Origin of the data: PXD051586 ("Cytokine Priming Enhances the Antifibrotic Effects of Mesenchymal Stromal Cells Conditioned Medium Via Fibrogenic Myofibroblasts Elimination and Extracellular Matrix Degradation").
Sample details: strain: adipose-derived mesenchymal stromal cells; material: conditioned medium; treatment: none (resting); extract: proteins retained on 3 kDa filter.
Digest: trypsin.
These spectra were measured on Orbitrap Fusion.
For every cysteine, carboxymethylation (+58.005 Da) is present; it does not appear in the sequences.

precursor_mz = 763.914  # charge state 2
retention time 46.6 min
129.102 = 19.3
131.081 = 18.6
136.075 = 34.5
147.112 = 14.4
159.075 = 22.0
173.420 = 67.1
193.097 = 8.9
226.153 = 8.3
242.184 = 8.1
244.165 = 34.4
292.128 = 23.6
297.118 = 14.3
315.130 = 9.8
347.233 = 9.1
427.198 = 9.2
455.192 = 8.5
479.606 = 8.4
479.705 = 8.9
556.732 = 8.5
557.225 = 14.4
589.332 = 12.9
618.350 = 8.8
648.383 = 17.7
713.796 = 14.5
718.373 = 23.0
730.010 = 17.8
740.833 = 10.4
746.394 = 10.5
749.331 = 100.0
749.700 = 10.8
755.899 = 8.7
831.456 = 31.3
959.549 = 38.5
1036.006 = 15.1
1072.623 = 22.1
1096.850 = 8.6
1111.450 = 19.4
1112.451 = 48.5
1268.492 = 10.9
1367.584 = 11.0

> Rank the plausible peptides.
GAYYLKLENQSLK 0.99

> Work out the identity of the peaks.
959.549: y8
136.075: Y immonium
831.456: y7
292.128: b3
718.373: y6
1072.623: y9
129.102: y1-H2O
147.112: y1
589.332: y5
427.198: a4
347.233: y3
618.350: y10++
455.192: b4
242.184: y2-H2O

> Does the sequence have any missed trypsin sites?
1 altogether: after K6.

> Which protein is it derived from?
72 kDa type IV collagenase (MMP2, P08253), residues 634 to 646.

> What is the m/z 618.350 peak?
The peak at m/z 618.350 is assigned to y10++, which represents the last 10 residues (YLKLENQSLK), charge 2+.